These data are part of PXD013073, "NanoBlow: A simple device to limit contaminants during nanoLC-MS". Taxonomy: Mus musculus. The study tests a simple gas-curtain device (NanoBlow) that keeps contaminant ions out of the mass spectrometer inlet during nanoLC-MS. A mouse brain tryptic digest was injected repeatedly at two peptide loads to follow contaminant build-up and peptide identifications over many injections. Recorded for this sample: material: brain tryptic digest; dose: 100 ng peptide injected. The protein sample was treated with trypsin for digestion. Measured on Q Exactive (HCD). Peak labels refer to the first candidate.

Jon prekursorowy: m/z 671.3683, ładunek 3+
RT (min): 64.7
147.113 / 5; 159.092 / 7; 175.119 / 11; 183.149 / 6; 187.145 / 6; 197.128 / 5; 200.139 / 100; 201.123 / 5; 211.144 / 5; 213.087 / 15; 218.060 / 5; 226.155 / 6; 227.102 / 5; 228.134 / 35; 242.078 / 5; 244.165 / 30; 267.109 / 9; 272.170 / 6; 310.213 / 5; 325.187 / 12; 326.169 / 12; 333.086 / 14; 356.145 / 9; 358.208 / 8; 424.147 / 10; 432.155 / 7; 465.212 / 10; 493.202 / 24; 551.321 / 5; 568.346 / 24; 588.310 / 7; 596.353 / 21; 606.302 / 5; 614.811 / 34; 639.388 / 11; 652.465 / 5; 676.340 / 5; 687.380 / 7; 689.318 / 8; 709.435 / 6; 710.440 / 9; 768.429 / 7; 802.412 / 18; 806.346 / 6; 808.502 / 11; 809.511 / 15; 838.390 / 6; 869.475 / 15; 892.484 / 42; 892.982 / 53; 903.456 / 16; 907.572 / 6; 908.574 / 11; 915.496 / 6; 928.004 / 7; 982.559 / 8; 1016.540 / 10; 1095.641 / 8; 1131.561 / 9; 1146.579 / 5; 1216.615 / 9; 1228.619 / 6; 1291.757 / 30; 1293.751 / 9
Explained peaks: 614.81 y11^2+ | 802.41 y7 | 903.46 y8 | 175.12 y1 | 1016.54 y9 | 1131.56 y10 | 687.38 y6 | 588.31 y5 | 1228.62 y11 | 606.30 y11-NH3^2+
Match: SQLKITIPDLTDVNAIDR (0.90)
Formula: C87H150N24O30
Calculated monoisotopic mass: 2011.0950 Da
Mass error: -5.9 ppm
Intensity explained: 15%
Cleavages seen: 8 of 17
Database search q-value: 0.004
From protein: Gamma-aminobutyric acid receptor subunit beta-2 (Gabrb2, P63137)
Organism: Mus musculus
Observed mass: 2011.083 Da